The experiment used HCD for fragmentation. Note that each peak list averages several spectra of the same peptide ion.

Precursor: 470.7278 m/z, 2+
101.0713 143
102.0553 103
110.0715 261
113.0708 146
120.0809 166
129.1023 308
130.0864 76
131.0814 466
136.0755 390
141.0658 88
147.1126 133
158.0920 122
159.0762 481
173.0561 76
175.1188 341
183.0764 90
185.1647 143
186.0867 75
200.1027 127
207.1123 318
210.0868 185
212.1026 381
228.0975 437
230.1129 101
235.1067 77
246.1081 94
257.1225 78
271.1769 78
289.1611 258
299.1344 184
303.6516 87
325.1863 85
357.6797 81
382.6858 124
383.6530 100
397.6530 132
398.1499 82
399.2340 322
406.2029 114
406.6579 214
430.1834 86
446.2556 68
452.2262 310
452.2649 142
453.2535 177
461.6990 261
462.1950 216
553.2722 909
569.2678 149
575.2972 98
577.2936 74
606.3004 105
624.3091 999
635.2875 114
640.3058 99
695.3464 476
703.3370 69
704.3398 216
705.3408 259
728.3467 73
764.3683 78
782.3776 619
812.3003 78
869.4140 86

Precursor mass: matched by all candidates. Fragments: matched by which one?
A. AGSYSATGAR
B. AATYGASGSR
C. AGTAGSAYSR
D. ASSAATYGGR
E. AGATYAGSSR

ASSAATYGGR, option D. b and y ions that find a matching peak: 2 for A, 3 for B, 4 for C, 10 for D and 5 for E.

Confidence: confident, 99%
Peak identities:
  175.12 y1
  289.16 y3
  452.23 y4
  553.27 y5
  624.31 y6
  695.35 y7
  782.38 y8
  869.41 y9
  159.08 b2
  246.11 b3
  158.09 y1-NH3
  606.30 y6-H2O
  303.65 y6-H2O++
  764.37 y8-H2O
  382.69 y8-H2O++
  141.07 b2-H2O
  228.10 b3-H2O
  299.13 b4-H2O
  131.08 a2
  212.10 SAA-H2O internal
  230.11 SAA internal
  136.08 imm Y